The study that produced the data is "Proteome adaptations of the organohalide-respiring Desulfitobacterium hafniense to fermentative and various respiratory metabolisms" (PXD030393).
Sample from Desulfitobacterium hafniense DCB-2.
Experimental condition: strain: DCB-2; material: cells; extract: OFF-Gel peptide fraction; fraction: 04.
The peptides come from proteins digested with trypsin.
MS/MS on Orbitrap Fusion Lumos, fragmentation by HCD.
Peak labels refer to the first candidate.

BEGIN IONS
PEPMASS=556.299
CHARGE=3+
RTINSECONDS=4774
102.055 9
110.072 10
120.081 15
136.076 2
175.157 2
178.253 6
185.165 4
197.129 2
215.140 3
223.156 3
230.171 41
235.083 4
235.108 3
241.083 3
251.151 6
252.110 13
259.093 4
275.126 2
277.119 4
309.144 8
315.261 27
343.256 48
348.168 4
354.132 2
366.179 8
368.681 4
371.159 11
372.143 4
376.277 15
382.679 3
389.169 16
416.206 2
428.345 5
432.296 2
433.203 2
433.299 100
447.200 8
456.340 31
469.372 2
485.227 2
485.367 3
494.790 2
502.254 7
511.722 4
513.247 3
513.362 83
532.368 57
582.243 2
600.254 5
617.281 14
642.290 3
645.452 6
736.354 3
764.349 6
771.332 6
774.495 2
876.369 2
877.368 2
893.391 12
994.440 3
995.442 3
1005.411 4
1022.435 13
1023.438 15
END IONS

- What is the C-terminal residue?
  K, that is, lysine.

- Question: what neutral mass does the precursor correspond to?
  The neutral mass is 1665.875 Da, from (m/z − 1.00728) × 3.

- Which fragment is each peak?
  433.30 y2
532.37 y3
230.17 cleaved tag
389.17 b3
120.08 immonium F
376.28 y1
1023.44 b8 13C
617.28 b5
252.11 b2
1022.44 b8
893.39 b7
371.16 b3-H2O
110.07 immonium H
102.06 immonium E
309.14 b5^2
366.18 internal HLD
447.20 b7^2
502.25 b4
645.45 y4
764.35 b6
251.15 internal HL
600.25 b5-NH3
511.72 b8^2
235.08 b2-NH3
259.09 internal EE
277.12 internal FE
1005.41 b8-NH3
372.14 b3-NH3
995.44 a8 13C
223.16 internal HL-CO
382.68 b6^2
736.35 a6
513.25 internal HLDF
994.44 a8
241.08 internal EE-H2O
485.23 b4-NH3
774.50 y5
275.13 internal HH
876.37 b7-NH3

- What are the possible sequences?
  - NHHLDFEEIVGK[+229.1629] (prob. 0.99)

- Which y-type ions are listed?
  y1, y2, y3, y4 and y5.

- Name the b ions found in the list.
  b2, b3, b4, b5, b6, b7 and b8.

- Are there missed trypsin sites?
  It has none.